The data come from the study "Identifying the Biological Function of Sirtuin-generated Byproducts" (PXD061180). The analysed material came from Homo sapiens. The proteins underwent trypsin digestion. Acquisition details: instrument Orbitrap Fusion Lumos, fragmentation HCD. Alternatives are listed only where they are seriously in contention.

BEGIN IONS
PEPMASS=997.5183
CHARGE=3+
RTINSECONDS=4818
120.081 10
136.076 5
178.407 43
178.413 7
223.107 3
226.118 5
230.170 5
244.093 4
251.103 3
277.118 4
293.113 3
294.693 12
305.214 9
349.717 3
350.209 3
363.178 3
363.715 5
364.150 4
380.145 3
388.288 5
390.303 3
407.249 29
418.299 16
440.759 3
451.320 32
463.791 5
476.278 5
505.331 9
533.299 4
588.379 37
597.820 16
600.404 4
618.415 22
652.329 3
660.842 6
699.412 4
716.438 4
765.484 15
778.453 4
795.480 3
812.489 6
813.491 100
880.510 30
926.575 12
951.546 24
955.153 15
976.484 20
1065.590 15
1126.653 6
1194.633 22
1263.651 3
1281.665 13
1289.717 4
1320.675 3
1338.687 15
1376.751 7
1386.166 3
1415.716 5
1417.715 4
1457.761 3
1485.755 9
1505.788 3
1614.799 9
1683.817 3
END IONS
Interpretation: [+304.2071]-LSIFDANESGFESYEALPQHK[+304.2071] [0.99]
Mass error: +0.4 ppm
Backbone bonds with an ion: 19 of 20
Protein: DNA (cytosine-5)-methyltransferase 1 (DNMT1, P26358)
Precursor neutral mass: 2989.533 Da
Peak identities:
813.491	y4
588.379	y2
451.320	y1
880.510	b5
407.249	y4++
951.546	b6
1194.633	b8
618.415	b3
418.299	b1
765.484	b4
1065.590	b7
1338.687	b10
1281.665	b9
294.693	y2++
926.575	y5
120.081	Imm-F
505.331	b2
1485.755	b11
1614.799	b12
305.214	intact tag
1376.751	y9
1126.653	y7
136.076	Imm-Y
226.118	PQ internal
463.791	y5++
699.412	y3-NH3
364.150	FES internal
716.438	y3
1289.717	y8
244.093	NE internal
277.118	FE internal
600.404	b3-H2O
1320.675	b10-H2O
363.178	PQH internal
1457.761	a11
1505.788	y10
293.113	YE internal
223.107	SY-CO internal
350.209	y3-NH3++
390.303	a1
380.145	ESY internal
795.480	y4-H2O
1683.817	b13-H2O
251.103	SY internal
1263.651	b9-H2O